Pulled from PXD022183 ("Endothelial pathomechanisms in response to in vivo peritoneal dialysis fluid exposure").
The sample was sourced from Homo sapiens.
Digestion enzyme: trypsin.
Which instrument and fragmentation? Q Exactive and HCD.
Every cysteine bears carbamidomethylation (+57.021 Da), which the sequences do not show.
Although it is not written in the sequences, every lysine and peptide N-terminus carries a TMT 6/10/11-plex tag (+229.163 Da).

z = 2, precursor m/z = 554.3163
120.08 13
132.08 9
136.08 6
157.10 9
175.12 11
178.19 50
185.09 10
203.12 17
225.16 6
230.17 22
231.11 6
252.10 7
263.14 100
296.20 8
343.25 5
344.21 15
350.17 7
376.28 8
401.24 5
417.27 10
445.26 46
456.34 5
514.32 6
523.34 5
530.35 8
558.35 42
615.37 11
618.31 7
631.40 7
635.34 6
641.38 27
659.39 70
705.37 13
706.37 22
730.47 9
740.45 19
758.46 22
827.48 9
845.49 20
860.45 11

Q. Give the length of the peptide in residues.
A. Peptide length = 8 residues.

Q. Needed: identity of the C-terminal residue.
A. Phenylalanine, symbol F.

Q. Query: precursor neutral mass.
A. M = (m/z − 1.00728) × 2 = 1106.618 Da.

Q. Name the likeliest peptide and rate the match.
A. NTITVSPF
How sure: high
Also possible: none in contention

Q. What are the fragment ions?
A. [(263.14, "y(2)"), (350.17, "y(3)"), (344.21, "b(1)"), (445.26, "b(2)"), (558.35, "b(3)"), (659.39, "b(4)"), (758.46, "b(5)"), (845.49, "b(6)"), (641.38, "b(4)-H2O"), (740.45, "b(5)-H2O"), (827.48, "b(6)-H2O"), (417.27, "a(2)"), (530.35, "a(3)"), (631.40, "a(4)"), (730.47, "a(5)"), (157.10, "SP-CO internal"), (185.09, "SP internal"), (120.08, "Imm-F"), (230.17, "whole tag")]

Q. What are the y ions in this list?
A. y2 and y3.

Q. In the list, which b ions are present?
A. b1, b2, b3, b4, b5 and b6.

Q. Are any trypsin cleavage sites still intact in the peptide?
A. The peptide contains none.